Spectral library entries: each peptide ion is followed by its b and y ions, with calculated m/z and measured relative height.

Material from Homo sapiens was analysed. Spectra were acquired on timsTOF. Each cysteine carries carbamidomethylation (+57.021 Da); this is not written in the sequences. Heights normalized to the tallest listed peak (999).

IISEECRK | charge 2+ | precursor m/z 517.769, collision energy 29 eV
463.245 794 y3
592.287 644 y4
721.330 411 y5
732.323 738 b6
808.362 999 y6
888.424 672 b7
921.446 971 y7

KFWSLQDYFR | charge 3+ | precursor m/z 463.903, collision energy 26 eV
276.171 492 b2
322.187 856 y2
462.250 271 b3
485.251 300 y3
549.282 782 b4
600.278 999 y4
662.366 517 b5
728.336 521 y5
841.420 177 y6
905.452 399 b7

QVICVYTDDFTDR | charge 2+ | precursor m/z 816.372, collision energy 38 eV
228.134 622 b2
341.218 759 b3
391.194 800 y3
501.249 424 b4
600.317 698 b5
653.289 657 y5
763.381 212 b6
768.316 999 y6
869.364 773 y7
979.455 253 b8
1032.427 370 y8
1131.495 212 y9
1291.526 376 y10
1404.610 534 y11

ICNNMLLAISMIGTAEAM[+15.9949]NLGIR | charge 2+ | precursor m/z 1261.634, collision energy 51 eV
930.454 210 b8
1043.538 999 b9
1130.570 243 b10
1261.610 739 b11
1261.657 705 y12
1392.697 294 y13
1592.813 285 y15

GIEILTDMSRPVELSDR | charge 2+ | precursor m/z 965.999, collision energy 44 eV
413.239 810 b4
490.262 999 y4
815.426 652 y7
873.439 410 b8
971.527 820 y8
1116.572 389 b10
1304.626 631 y11

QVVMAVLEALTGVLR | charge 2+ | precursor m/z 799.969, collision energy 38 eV
228.134 935 b2
327.203 999 b3
444.293 596 y4
458.243 880 b4
529.280 632 b5
545.341 953 y5
628.349 422 b6
658.425 532 y6
729.462 495 y7
741.433 568 b7
858.504 614 y8
870.475 504 b8
941.512 284 b9
971.588 458 y9
1070.657 641 y10
1141.694 578 y11
1212.666 394 b12
1311.734 257 b13